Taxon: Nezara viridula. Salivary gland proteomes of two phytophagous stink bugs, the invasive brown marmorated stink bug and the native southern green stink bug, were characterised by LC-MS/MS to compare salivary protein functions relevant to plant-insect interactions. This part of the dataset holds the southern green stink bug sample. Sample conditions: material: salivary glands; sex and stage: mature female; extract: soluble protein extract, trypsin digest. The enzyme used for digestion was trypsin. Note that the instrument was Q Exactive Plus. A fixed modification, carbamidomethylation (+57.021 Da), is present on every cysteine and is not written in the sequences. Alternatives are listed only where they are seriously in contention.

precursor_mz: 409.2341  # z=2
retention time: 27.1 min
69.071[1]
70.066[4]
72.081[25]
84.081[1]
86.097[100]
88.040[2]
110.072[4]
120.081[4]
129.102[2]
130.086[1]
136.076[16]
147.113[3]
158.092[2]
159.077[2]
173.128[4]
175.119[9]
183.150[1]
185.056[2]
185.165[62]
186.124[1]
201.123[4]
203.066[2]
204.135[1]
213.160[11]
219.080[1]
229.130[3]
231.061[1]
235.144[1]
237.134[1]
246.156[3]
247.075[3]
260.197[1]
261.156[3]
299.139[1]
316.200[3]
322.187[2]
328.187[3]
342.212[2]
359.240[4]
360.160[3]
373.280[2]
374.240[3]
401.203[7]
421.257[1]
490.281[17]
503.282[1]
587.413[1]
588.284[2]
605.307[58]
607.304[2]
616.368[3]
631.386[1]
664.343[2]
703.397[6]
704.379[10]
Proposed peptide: LVDMLAR 99%
Elemental formula: C35H64N10O10S
Monoisotopic mass: 816.4528 Da
Error: +1.1 ppm
Matched intensity: 76%
Bonds covered: 6 of 6
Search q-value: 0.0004
Measured neutral mass: 816.454 Da
Order not fixed by the main ion series: none
Peak annotations:
Imm-V	72.081
Imm-L/I	86.097
Imm-D	88.040
y1-17	158.092
y1	175.119
a2	185.165
b2	213.160
internal-DM-28	219.080
y2-17	229.130
y2	246.156
internal-DM	247.075
b3	328.187
y3-17	342.212
y3	359.240
internal-DML	360.160
y4	490.281
y5-17	588.284
y5	605.307
y6	704.379